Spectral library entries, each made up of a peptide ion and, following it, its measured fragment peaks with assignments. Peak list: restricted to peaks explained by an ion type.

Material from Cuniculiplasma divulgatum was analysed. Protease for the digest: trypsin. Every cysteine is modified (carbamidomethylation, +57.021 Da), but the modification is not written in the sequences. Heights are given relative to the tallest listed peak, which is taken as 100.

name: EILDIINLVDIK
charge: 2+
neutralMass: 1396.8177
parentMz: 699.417
mz: [215.136, 229.116, 243.132, 260.194, 338.205, 375.223, 453.234, 471.244, 474.291, 566.322, 569.366, 578.359, 578.855, 584.330, 587.376, 690.411, 701.421, 814.507, 927.594, 1023.609, 1042.617, 1155.705, 1397.828]
i: [10, 2, 4, 1, 1, 3, 3, 4, 3, 2, 1, 1, 1, 2, 1, 3, 10, 14, 5, 2, 8, 13, 100]
ion: ["a(2)", "internal LD", "b(2)", "y(2)", "b(3)-H2O", "y(3)", "b(4)-H2O", "b(4)", "y(4)", "b(5)-H2O", "y(5)-H2O", "y(10)²⁺", "y(10)²⁺ 13C", "b(5)", "y(5)", "p-H2O²⁺", "y(6)", "y(7)", "y(8)", "b(9)", "y(9)", "y(10)", "p"]
Reliability: 99%

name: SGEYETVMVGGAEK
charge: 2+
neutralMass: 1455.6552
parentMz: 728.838
mz: [136.073, 274.101, 404.211, 437.165, 461.234, 560.304, 566.209, 691.344, 719.836, 766.324, 790.413, 891.462, 1020.509, 1183.568, 1456.666]
i: [2, 5, 1, 2, 7, 3, 2, 8, 2, 1, 3, 8, 9, 6, 100]
ion: ["imm(Y)", "b(3)", "y(4)", "b(4)", "y(5)", "y(6)", "b(5)", "y(7)", "p-H2O²⁺", "b(7)", "y(8)", "y(9)", "y(10)", "y(11)", "p"]
Reliability: 99%

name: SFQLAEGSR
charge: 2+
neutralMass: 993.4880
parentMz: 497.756
mz: [207.110, 319.169, 363.165, 371.693, 380.699, 448.213, 519.250, 632.338, 676.334, 743.375, 760.396]
i: [88, 34, 20, 21, 10, 37, 87, 100, 9, 18, 88]
ion: ["a(2)", "y(3)", "b(3)", "y(7)-H2O²⁺", "y(7)²⁺", "y(4)", "y(5)", "y(6)", "b(6)", "y(7)-NH3", "y(7)"]
Reliability: 90%